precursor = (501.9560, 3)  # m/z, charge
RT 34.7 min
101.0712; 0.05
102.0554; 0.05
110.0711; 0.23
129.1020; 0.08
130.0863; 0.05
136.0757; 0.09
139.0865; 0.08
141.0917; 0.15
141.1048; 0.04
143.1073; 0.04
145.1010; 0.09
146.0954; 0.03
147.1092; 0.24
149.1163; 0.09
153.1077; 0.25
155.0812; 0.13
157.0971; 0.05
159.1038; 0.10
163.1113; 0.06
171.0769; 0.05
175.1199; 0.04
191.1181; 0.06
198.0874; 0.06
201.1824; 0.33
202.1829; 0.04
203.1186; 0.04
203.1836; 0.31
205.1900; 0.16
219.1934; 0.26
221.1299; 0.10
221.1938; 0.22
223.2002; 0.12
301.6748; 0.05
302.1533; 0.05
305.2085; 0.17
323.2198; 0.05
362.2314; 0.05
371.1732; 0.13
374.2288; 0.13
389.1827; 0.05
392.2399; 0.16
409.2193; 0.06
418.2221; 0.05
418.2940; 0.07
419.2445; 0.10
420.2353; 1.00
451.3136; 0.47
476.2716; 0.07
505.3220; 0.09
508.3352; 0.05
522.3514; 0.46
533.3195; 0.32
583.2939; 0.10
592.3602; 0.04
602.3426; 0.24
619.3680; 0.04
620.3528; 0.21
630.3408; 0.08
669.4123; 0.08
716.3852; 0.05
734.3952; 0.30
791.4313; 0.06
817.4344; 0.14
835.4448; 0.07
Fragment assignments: 451.3136 -> y1 | 522.3514 -> y2 | 669.4123 -> y3 | 420.2353 -> b1 | 533.3195 -> b2 | 620.3528 -> b3 | 734.3952 -> b4 | 835.4448 -> b5 | 602.3426 -> b3-H2O | 716.3852 -> b4-H2O | 817.4344 -> b5-H2O | 392.2399 -> a1 | 505.3220 -> a2 | 592.3602 -> a3 | 305.2085 -> cleaved tag
Rank 1: (itraq8)-DLSNTFAK(itraq8)
Reliability: 99%
Calculated mass: 1502.8554 Da | Precursor mass error: -6.1 ppm | Share of listed intensity explained: 44% | Cleavages seen: 7 of 7 | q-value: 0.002 | Organism: Capra hircus | Measured neutral mass: 1502.846 Da

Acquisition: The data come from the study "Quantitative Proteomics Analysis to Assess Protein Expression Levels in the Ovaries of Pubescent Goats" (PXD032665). Biological source: Capra hircus. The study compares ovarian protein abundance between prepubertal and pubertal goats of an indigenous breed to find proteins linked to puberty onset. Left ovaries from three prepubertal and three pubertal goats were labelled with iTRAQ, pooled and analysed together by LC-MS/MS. The sample: strain: Anhui white goat; material: ovary; itraq mix: prepubertal and pubertal ovaries. Proteolytic enzyme: trypsin. Instrument = Q Exactive HF.